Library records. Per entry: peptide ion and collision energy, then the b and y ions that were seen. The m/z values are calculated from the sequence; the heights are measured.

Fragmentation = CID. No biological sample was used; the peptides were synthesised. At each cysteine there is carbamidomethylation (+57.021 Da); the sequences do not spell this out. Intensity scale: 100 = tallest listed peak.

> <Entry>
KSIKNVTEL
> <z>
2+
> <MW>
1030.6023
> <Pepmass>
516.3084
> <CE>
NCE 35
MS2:
m/z 450.7611 I 100 b8++; m/z 903.5146 I 82 y8; m/z 771.4723 I 47 b7; m/z 670.4246 I 36 b6;
m/z 457.3133 I 17 b4; m/z 816.4825 I 17 y7; m/z 703.3985 I 15 y6; m/z 362.1922 I 13 y3;
m/z 900.5149 I 12 b8; m/z 329.2183 I 12 b3; m/z 261.1445 I 8 y2; m/z 575.3035 I 5 y5;
m/z 386.2398 I 5 b7++; m/z 571.3562 I 4 b5; m/z 216.1343 I 4 b2; m/z 461.2606 I 3 y4;
m/z 335.7159 I 2 b6++; m/z 352.2029 I 1 y6++; m/z 286.1818 I 1 b5++; m/z 229.1603 I 1 b4++
END

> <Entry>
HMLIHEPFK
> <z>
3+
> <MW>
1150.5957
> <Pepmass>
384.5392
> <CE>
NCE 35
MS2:
m/z 316.6705 I 100 b5++; m/z 503.2524 I 65 b8++; m/z 495.2748 I 62 b4; m/z 329.1714 I 37 y5++;
m/z 507.7757 I 35 y8++; m/z 391.2340 I 34 y3; m/z 520.2766 I 28 y4; m/z 429.7182 I 27 b7++;
m/z 269.1067 I 18 b2; m/z 761.3763 I 16 b6; m/z 147.1128 I 15 y1; m/z 632.3337 I 13 b5;
m/z 294.1812 I 13 y2; m/z 657.3355 I 9 y5; m/z 442.2554 I 6 y7++; m/z 770.4196 I 3 y6;
m/z 196.1206 I 2 y3++; m/z 248.1410 I 2 b4++; m/z 883.5036 I 1 y7; m/z 385.7134 I 1 y6++;
m/z 858.4291 I 1 b7; m/z 381.1918 I 1 b6++
END

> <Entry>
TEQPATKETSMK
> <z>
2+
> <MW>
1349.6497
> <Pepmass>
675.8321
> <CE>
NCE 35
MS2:
m/z 992.5081 I 100 y9; m/z 560.7870 I 15 y10++; m/z 496.7577 I 11 y9++; m/z 466.2330 I 8 y4;
m/z 824.4182 I 7 y7; m/z 359.1561 I 7 b3; m/z 595.2756 I 6 y5; m/z 723.3705 I 6 y6;
m/z 895.4553 I 6 y8; m/z 1120.5667 I 6 y10; m/z 231.0975 I 6 b2; m/z 625.3083 I 5 y11++;
m/z 885.4312 I 4 b8; m/z 628.2937 I 4 b6; m/z 1204.5514 I 4 b11; m/z 527.2460 I 2 b5;
m/z 365.1853 I 2 y3; m/z 1073.5110 I 2 b10; m/z 448.2313 I 2 y8++; m/z 278.1533 I 2 y2;
m/z 986.4789 I 1 b9; m/z 756.3887 I 1 b7; m/z 602.7794 I 1 b11++; m/z 456.2089 I 1 b4;
m/z 412.7128 I 1 y7++; m/z 378.6980 I 1 b7++; m/z 362.1889 I 1 y6++; m/z 1249.6093 I 1 y11
END

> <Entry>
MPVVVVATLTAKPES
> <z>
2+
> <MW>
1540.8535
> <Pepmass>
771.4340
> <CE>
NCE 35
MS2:
m/z 332.1452 I 100 y3; m/z 1210.7228 I 71 b12; m/z 718.9127 I 64 b14++; m/z 632.3250 I 46 y6;
m/z 460.2402 I 38 y4; m/z 1082.6278 I 37 b11; m/z 917.4938 I 33 y9; m/z 1016.5623 I 31 y10;
m/z 531.2773 I 29 y5; m/z 846.4567 I 25 y8; m/z 654.3914 I 23 b13++; m/z 1115.6306 I 23 y11;
m/z 910.5430 I 23 b9; m/z 745.4091 I 22 y7; m/z 696.4113 I 22 b7; m/z 526.3058 I 21 b5;
m/z 625.3742 I 20 b6; m/z 1011.5907 I 17 b10; m/z 427.2374 I 13 b4; m/z 1214.6991 I 12 y12;
m/z 705.9138 I 10 y14++; m/z 328.1689 I 8 b3; m/z 797.4590 I 6 b8; m/z 657.3874 I 5 y13++;
m/z 605.8651 I 4 b12++; m/z 1307.7755 I 3 b13; m/z 459.2505 I 3 y9++; m/z 1313.7675 I 2 y13;
m/z 558.3190 I 2 y11++; m/z 235.0925 I 2 y2; m/z 373.2082 I 1 y7++; m/z 229.1005 I 1 b2;
m/z 1410.8203 I 1 y14; m/z 1436.8181 I 1 b14
END

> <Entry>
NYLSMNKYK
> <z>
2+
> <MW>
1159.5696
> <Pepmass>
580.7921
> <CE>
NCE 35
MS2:
m/z 883.4706 I 100 y7; m/z 770.3865 I 93 y6; m/z 552.3140 I 42 y4; m/z 391.1976 I 39 b3;
m/z 523.7706 I 37 y8++; m/z 278.1135 I 28 b2; m/z 683.3545 I 16 y5; m/z 1014.4713 I 16 b8;
m/z 442.2390 I 14 y7++; m/z 310.1761 I 8 y2; m/z 478.2296 I 7 b4; m/z 851.4080 I 5 b7;
m/z 426.2076 I 4 b7++; m/z 438.2711 I 3 y3; m/z 723.3130 I 2 b6; m/z 385.6969 I 2 y6++;
m/z 609.2701 I 2 b5; m/z 342.1809 I 2 y5++; m/z 1046.5339 I 1 y8
END

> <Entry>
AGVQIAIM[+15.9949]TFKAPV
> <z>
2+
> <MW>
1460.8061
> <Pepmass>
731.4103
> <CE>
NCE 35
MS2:
m/z 1247.6816 I 100 b12; m/z 1176.6445 I 28 b11; m/z 215.1390 I 20 y2; m/z 1048.5496 I 18 b10;
m/z 624.3445 I 18 b12++; m/z 286.1761 I 14 y3; m/z 672.8708 I 13 b13++; m/z 414.2711 I 10 y4;
m/z 653.3981 I 7 b7; m/z 993.5438 I 6 y9; m/z 809.4226 I 5 y7; m/z 662.3872 I 5 y6;
m/z 561.3395 I 4 y5; m/z 901.4811 I 4 b9; m/z 800.4335 I 4 b8; m/z 469.2769 I 3 b5;
m/z 922.5067 I 3 y8; m/z 540.3140 I 3 b6; m/z 667.3810 I 2 y12++; m/z 588.8259 I 2 b11++;
m/z 1106.6278 I 2 y10; m/z 356.1928 I 2 b4; m/z 617.8469 I 1 y11++; m/z 497.2755 I 1 y9++;
m/z 1234.6864 I 1 y11; m/z 228.1343 I 1 b3; m/z 405.2149 I 1 y7++; m/z 1333.7548 I 1 y12
END

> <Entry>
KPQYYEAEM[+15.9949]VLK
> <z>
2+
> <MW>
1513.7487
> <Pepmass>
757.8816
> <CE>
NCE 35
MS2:
m/z 693.8341 I 100 y11++; m/z 1161.5497 I 33 y9; m/z 1009.4625 I 26 b8; m/z 1289.6083 I 25 y10;
m/z 998.4863 I 24 y8; m/z 1368.6504 I 21 b11; m/z 1255.5664 I 20 b10; m/z 1386.6610 I 17 y11;
m/z 706.3804 I 17 y6; m/z 809.3828 I 12 b6; m/z 506.3007 I 12 y4; m/z 628.2868 I 12 b10++;
m/z 835.4230 I 12 y7; m/z 226.1550 I 10 b2; m/z 578.7526 I 9 b9++; m/z 680.3402 I 9 b5;
m/z 260.1969 I 9 y2; m/z 684.8289 I 8 b11++; m/z 1156.4979 I 8 b9; m/z 517.2769 I 7 b4;
m/z 635.3433 I 7 y5; m/z 880.4199 I 6 b7; m/z 359.2653 I 5 y3; m/z 354.2136 I 3 b3;
m/z 505.2349 I 1 b8++; m/z 645.3077 I 1 y10++; m/z 405.1951 I 1 b6++
END